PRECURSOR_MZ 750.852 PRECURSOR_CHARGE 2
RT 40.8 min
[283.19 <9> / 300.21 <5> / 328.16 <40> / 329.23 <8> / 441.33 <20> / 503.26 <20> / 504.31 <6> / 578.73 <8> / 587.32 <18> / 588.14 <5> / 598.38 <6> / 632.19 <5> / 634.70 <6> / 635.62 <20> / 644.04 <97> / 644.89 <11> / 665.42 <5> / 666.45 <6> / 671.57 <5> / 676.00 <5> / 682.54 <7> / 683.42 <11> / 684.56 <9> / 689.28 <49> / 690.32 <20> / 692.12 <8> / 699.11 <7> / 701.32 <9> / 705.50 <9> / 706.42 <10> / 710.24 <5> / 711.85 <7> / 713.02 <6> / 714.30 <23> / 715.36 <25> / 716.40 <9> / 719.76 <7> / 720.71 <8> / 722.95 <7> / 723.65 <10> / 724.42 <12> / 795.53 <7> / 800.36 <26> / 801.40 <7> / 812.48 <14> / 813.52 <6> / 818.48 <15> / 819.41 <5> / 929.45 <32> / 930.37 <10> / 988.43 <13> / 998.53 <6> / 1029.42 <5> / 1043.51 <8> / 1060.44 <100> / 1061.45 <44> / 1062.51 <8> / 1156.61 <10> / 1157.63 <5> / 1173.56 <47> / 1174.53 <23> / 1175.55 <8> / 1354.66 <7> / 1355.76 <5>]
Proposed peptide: DVIINQEGEY[Phospho]IK
ID confidence: 0.99
Mods: phosphorylation on Y10
Chemical formula: C63H102N15O25P
Intensity explained: 65%
Cleavages seen: 8 of 11
Protein match: Echinoderm microtubule-associated protein-like 4 (EML4, Q9HC35)
Location: 217-228
Fragment ions: 503.26 y3 | 632.19 y4 | 689.28 y5 | 818.48 y6 | 1060.44 y8 | 1173.56 y9 | 587.32 y9 2+ | 644.04 y10 2+ | 328.16 b3 | 441.33 b4 | 683.42 b6 | 812.48 b7 | 998.53 b9 | 1354.66 b11 | 800.36 y6-H2O | 1043.51 y8-NH3 | 1156.61 y9-NH3 | 665.42 b6-H2O | 666.45 b6-NH3 | 795.53 b7-NH3 | 300.21 a3 | 504.31 y3 13C | 690.32 y5 13C | 813.52 b7 13C | 819.41 y6 13C | 1061.45 y8 13C | 1157.63 y9-NH3 13C | 1174.53 y9 13C | 1355.76 b11 13C

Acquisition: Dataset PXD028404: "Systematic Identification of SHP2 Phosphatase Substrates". Sample: Homo sapiens. Conditions of this sample: strain: HEK293 SHP2 knockout; material: cells; genotype: SHP2 C459S/D425A substrate-trapping mutant; treatment: EGF; extract: global, PT66 phosphotyrosine antibody and PolyMAC enrichment. The digesting enzyme was trypsin. Mass spectrometer LTQ Orbitrap Velos, fragmentation CID. Expect fragment mass errors of up to 0.5 m/z.